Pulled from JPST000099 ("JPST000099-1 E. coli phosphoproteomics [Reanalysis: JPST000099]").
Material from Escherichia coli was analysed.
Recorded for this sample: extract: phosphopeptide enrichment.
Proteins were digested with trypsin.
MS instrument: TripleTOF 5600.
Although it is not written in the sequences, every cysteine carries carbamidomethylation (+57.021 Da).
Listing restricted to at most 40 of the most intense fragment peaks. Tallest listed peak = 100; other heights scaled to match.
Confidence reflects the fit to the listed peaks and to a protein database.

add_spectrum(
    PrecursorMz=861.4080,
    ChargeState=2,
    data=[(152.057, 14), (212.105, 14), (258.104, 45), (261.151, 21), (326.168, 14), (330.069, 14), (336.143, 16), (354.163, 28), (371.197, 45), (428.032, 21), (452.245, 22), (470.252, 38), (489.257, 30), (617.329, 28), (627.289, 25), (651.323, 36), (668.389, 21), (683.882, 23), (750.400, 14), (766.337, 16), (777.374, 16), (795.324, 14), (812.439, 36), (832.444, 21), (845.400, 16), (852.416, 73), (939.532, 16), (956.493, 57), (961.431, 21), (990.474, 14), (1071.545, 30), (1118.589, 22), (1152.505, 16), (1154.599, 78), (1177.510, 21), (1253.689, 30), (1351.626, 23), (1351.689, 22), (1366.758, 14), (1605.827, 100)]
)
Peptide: QEIVT[Phospho]DPLEQEVNK
Reliability: 99%
PTMs: phosphorylation on T5; Molecular formula: C70H117N18O30P; Monoisotopic mass: 1720.7921 Da; Precursor error: +5.4 ppm; Protein: NADH-quinone oxidoreductase subunit B (nuoB, P0AFC9); Location: 22-35; Precursor neutral mass: 1720.801 Da; Residues whose order the peaks leave open: Q1-E2, P7-E9, Q10-V12, N13-K14
Matched peaks:
m/z 261.151: y2
m/z 617.329: y5
m/z 956.493: y8
m/z 1071.545: y9
m/z 1351.626: y11
m/z 258.104: b2
m/z 371.197: b3
m/z 470.252: b4
m/z 354.163: b3-NH3
m/z 452.245: b4-H2O
m/z 326.168: int DPL